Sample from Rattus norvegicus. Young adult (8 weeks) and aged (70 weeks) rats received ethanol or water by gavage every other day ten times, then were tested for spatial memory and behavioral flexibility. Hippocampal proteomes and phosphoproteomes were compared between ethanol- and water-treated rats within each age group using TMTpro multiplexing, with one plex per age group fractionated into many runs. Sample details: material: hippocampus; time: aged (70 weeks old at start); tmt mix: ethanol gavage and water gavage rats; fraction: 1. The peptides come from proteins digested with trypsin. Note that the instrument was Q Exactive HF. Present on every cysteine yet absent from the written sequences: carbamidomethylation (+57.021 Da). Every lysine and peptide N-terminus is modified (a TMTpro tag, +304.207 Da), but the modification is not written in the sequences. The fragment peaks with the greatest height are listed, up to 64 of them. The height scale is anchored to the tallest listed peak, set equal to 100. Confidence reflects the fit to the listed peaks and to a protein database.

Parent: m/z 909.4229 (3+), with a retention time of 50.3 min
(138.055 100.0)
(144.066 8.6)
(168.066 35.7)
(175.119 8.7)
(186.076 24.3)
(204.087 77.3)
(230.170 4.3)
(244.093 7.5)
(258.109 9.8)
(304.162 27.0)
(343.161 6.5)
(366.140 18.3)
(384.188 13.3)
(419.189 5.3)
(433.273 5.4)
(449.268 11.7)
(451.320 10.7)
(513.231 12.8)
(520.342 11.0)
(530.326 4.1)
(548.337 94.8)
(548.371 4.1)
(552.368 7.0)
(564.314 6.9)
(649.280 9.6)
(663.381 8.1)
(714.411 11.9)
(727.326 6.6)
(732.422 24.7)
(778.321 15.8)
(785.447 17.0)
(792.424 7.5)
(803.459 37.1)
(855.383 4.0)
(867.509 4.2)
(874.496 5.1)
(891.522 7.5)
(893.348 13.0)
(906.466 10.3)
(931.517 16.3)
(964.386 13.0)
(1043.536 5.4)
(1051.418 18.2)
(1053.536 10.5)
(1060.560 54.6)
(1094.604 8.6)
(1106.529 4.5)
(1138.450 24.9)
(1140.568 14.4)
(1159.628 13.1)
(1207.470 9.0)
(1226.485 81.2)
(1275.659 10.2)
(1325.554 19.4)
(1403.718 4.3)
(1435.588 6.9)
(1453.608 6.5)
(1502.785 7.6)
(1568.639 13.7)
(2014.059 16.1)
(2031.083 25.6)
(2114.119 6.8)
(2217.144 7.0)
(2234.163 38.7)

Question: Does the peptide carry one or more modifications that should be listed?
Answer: No.

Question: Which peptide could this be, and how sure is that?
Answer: GSVPSAQEVDQVSSSADETEDER
Confidence: 99%

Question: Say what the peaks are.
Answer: 548.337 [b3]; 1060.560 [b8]; 803.459 [b6]; 304.162 [y2]; 1138.450 [y10]; 732.422 [b5]; 1051.418 [y9]; 785.447 [b6-H2O]; 931.517 [b7]; 778.321 [y6]; 384.188 [internal-PSAQ]; 1159.628 [b9]; 893.348 [y7]; 964.386 [y8]; 513.231 [internal-PSAQE]; 714.411 [b5-H2O]; 449.268 [b2]; 520.342 [a3]; 649.280 [y5]; 1207.470 [y11-H2O]; 175.119 [y1]; 1435.588 [y13-NH3]; 343.161 [internal-VDQ]; 1043.536 [b8-NH3]; 419.189 [y3]; 530.326 [b3-H2O]

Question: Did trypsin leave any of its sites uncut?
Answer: Count: 0.

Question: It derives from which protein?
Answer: BTB/POZ domain-containing protein 8 (Btbd8, D4A0X3), residues 1324 to 1346; number of other genes with the same peptide: 1.

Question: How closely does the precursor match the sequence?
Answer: The error is -0.7 ppm relative to the theoretical m/z of 909.4235.

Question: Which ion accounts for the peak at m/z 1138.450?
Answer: The ion at m/z 1138.450 is y10, corresponding to the last 10 residues (SSADETEDER), charge 1+.